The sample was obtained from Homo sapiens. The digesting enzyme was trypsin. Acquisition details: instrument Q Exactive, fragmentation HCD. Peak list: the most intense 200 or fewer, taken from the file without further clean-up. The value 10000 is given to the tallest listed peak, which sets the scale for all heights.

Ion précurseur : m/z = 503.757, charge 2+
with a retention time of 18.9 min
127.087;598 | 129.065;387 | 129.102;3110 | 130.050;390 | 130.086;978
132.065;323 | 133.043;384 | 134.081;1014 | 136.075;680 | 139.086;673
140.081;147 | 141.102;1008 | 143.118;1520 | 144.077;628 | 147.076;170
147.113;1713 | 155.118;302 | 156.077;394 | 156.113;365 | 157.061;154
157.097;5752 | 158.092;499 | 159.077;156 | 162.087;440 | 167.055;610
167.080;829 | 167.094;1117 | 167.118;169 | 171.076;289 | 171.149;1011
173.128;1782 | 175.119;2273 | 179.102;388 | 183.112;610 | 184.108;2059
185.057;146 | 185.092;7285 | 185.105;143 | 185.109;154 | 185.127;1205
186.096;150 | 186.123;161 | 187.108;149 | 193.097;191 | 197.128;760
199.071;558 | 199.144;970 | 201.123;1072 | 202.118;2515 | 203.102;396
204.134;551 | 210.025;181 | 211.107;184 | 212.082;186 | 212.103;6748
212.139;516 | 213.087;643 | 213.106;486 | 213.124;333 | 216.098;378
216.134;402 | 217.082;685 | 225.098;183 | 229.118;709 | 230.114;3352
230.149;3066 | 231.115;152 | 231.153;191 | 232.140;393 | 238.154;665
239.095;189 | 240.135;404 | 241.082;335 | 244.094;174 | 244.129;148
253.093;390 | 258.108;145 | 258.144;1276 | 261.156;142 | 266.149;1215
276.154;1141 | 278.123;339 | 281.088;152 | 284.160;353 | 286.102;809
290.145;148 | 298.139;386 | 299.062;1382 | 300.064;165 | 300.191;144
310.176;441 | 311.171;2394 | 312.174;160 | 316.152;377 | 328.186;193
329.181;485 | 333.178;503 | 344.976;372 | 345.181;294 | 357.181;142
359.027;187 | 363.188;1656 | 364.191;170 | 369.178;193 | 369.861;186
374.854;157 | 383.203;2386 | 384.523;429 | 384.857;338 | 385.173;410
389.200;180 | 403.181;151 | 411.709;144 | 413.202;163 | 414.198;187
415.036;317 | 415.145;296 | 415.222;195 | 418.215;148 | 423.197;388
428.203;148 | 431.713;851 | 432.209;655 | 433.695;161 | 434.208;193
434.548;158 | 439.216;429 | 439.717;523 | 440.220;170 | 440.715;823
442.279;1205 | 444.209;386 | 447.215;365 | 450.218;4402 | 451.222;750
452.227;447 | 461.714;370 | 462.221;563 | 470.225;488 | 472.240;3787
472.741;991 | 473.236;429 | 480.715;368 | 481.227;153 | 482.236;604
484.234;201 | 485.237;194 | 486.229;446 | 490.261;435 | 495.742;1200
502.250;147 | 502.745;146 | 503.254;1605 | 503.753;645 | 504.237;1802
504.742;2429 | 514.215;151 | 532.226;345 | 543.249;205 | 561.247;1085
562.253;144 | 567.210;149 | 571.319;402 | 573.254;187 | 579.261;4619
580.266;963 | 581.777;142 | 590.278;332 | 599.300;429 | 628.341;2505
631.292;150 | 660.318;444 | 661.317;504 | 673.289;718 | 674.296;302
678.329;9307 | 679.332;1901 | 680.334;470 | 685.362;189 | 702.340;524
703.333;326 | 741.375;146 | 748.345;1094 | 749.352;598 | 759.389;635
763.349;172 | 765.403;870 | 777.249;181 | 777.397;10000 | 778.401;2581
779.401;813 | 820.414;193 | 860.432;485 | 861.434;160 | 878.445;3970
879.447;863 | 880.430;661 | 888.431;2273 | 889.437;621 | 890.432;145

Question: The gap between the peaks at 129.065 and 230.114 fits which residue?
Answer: A residue mass of 101.048, that of threonine (T), matches the observed gap of 101.049.

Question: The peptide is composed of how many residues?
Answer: The peptide is 9 residues long.

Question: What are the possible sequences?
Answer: {"[Carbamidomethyl]-ATVVESSEK": "85%"}

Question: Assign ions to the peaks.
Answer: b1 129.065, y1-H2O 129.102, y1-NH3 130.086, y1 147.113, int(VV-CO) 171.149, int(TV-CO) 173.128, int(TV-H2O) 183.112, int(ES-H2O) 199.071, int(VV) 199.144, int(TV) 201.123, a2 202.118, int(VE-H2O) 211.107, b2-H2O 212.103, b2-H2O isotope 213.106, int(ES) 217.082, int(VE) 229.118, b2 230.114, b2 isotope 231.115, y2-H2O 258.144, y2 276.154, int(VES-H2O) 298.139, int(TVV) 300.191, int(VVE-H2O) 310.176, b3-H2O 311.171, b3-H2O isotope 312.174, int(VES) 316.152, int(VVE) 328.186, b3 329.181, y3 363.188, y3 isotope 364.191, y7++ 389.200, int(VESS) 403.181, y4-H2O 432.209, y4 450.218, y4 isotope 451.222, y4 2nd isotope 452.227, prec++ 503.753, y5-H2O 561.247, y5-H2O isotope 562.253, y5 579.261, y5 isotope 580.266, y6-H2O 660.318, y6 678.329, y6 isotope 679.332, y6 2nd isotope 680.334, y7-H2O 759.389, y7 777.397, y7 isotope 778.401, y7 2nd isotope 779.401, y8-H2O 860.432, y8-H2O isotope 861.434, y8 878.445, y8 isotope 879.447

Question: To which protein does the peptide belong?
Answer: 14-3-3 protein gamma (YWHAG, P61981), residues 144 to 152.